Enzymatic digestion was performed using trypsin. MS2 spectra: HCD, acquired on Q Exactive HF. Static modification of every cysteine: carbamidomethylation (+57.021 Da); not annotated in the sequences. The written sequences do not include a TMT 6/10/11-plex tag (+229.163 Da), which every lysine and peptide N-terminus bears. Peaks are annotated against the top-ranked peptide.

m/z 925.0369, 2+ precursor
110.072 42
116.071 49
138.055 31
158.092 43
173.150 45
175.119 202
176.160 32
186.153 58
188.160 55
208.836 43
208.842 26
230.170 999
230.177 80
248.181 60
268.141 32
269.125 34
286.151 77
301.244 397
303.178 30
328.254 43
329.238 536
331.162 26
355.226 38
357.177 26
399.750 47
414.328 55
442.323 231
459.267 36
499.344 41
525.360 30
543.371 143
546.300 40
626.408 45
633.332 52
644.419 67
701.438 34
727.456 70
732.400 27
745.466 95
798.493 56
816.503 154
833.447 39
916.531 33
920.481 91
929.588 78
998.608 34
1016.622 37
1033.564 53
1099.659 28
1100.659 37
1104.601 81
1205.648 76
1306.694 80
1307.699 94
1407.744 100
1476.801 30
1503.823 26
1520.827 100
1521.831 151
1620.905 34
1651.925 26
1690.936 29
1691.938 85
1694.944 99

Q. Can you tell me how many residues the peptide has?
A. The peptide is 16 residues long.

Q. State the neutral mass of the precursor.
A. With 1.00728 as the proton mass, (m/z − 1.00728) × 2 = 1848.059 Da.

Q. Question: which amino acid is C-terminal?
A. Arginine (R).

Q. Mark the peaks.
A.
- y(1) +R, 175.119
- y(2) +Q, 303.178
- y(4) +GV, 459.267
- y(5) +S, 546.300
- y(6) +S, 633.332
- y(7) +V, 732.400
- y(8) +T, 833.447
- y(9) +S, 920.481
- y(10) +L, 1033.564
- y(11) +A, 1104.601
- y(12) +T, 1205.648
- y(13) +T, 1306.694
- y(14) +T, 1407.744
- y(15) +L, 1520.827
- b(1) +V, 329.238
- b(2) +L, 442.323
- b(3) +T, 543.371
- b(4) +T, 644.419
- b(5) +T, 745.466
- b(6) +A, 816.503
- b(7) +L, 929.588
- b(8) +S, 1016.622
- y(1)-NH3, 158.092
- y(2)-NH3, 286.151
- b(3)-H2O, 525.360
- b(4)-H2O, 626.408
- b(5)-H2O, 727.456
- b(6)-H2O, 798.493
- b(8)-H2O, 998.608
- b(9)-H2O, 1099.659
- a(1), 301.244
- a(2), 414.328
- int(VSSG), 331.162
- whole tag, 230.170
- b(9)-H2O iso1, 1100.659
- y(13) iso1, 1307.699
- y(15) iso1, 1521.831

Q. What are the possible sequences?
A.
  VLTTTALSTVSSGVQR (99%)

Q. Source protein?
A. CLIP-associating protein 2 (CLASP2, O75122), residues 467 to 482.